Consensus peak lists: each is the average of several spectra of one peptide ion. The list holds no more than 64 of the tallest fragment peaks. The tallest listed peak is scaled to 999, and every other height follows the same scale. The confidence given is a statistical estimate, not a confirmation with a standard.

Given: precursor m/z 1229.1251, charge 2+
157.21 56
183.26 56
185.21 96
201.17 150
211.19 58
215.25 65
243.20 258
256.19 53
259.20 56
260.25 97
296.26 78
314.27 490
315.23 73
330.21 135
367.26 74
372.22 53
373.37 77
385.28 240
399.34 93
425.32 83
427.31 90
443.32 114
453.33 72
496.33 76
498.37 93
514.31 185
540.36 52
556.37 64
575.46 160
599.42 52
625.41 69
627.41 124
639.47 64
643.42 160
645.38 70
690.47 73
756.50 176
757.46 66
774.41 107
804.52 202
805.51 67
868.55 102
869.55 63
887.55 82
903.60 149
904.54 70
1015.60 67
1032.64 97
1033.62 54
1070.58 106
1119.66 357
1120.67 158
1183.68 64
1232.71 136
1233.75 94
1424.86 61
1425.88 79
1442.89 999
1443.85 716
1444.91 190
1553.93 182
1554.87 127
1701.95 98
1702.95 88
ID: IEALAEEMQPLLSEVNDSDLLK, near certain
Mods: none | Theoretical neutral mass: 2456.2356 Da | Bond coverage: 17 of 21 | Order not fixed by the main ion series: I1-E2, P10-L11, S18-D19, L21-K22
Ions assigned: 260.25 y2, 373.37 y3, 575.46 y5, 690.47 y6, 804.52 y7, 903.60 y8, 1032.64 y9, 1119.66 y10, 1232.71 y11, 1442.89 y13, 1701.95 y15, 243.20 b2, 314.27 b3, 427.31 b4, 498.37 b5, 627.41 b6, 756.50 b7, 887.55 b8, 1554.87 b14, 1424.86 y13-H2O, 1553.93 y14-NH3, 296.26 b3-H2O, 215.25 a2, 399.34 a4, 599.42 a6, 757.46 b7 iso1, 805.51 y7 iso1, 904.54 y8 iso1, 1033.62 y9 iso1, 1120.67 y10 iso1, 1233.75 y11 iso1, 1443.85 y13 iso1, 1702.95 y15 iso1

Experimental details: The sample derives from Zea mays. Fragmentation method: HCD. Fragment m/z values are accurate only to about 0.5.